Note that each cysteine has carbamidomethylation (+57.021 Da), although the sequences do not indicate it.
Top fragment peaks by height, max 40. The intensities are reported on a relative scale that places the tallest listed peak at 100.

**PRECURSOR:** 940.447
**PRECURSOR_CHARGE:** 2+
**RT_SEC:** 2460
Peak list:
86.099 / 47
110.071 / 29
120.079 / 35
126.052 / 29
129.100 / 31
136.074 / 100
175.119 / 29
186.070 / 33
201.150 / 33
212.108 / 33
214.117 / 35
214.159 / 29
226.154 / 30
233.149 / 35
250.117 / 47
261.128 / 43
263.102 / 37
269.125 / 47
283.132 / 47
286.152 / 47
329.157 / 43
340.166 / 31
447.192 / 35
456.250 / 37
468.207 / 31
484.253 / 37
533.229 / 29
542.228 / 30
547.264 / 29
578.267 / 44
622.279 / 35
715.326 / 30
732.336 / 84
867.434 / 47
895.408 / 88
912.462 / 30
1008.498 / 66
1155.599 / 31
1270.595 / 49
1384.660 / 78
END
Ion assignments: y2 (283.132), b2 (286.152), b5 (732.336), b6 (895.408), b7 (1008.498), b8 (1155.599), b8 2+ (578.267), b9 (1270.595), b10 (1384.660), y13-NH3 2+ (867.434), b2-NH3 (269.125), b5-NH3 (715.326), int. NV (214.117), int. PY (261.128), int. FD (263.102), immonium L/I (86.099), immonium F (120.079), immonium Y (136.074)
First choice: ERPYWYLFDNVNYT
P(correct): 0.99
Chemical formula: C90H118N20O25
Cleavages seen: 8 of 13
Neutral mass: 1878.879 Da
Order not fixed by the main ion series: E1-R2, P3-W5, V11-N12, Y13-T14

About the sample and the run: Sample organism: Schistosoma haematobium. Sample conditions: run type: fraction series; strain: Egyptian strain; extract: OFFGEL fraction, trypsin digest; fraction: 6. Digested with trypsin. Instrument: TripleTOF 5600.